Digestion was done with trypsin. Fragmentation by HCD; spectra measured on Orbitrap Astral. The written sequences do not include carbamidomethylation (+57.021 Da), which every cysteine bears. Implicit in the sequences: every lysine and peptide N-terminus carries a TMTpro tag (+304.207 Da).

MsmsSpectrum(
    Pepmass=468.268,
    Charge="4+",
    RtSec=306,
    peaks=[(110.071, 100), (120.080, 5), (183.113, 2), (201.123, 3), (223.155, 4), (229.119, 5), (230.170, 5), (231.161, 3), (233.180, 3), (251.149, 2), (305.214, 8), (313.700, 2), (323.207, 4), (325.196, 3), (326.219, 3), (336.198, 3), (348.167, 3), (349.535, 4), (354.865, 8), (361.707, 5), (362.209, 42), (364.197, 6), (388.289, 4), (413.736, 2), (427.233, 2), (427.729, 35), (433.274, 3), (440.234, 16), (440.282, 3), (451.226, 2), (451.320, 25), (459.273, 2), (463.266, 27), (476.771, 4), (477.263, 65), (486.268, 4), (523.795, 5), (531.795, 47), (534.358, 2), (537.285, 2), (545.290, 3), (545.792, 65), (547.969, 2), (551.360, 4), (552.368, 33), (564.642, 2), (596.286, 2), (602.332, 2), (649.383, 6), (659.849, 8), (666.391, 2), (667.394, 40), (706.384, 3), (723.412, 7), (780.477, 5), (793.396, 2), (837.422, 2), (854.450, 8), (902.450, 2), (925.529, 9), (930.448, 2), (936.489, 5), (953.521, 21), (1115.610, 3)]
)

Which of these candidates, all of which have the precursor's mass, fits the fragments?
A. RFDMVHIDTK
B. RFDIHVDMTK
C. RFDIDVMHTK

Best fit: A
Match counts for b and y ions: 17 for A, 8 for B and 7 for C.

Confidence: 99%
Peak annotations: 110.07 imm. H; 545.79 b6++; 477.26 b5++; 362.21 b3++; 667.39 y3; 427.73 b4++; 552.37 y2; 451.32 y1; 953.52 b5; 440.23 b8+++; 925.53 a5; 854.45 b4; 305.21 tag ion; 659.85 b8++; 723.41 b3; 364.20 b6+++; 649.38 y3-H2O; 936.49 b5-NH3; 229.12 int. ID; 780.48 y4; 120.08 imm. F; 223.16 int. HI-CO; 706.38 b3-NH3; 231.16 b1++; 325.20 y3-H2O++; 201.12 int. ID-CO; 602.33 b7++; 837.42 b4-NH3; 534.36 y2-H2O; 537.29 b6-NH3++; 459.27 y5++; 251.15 int. HI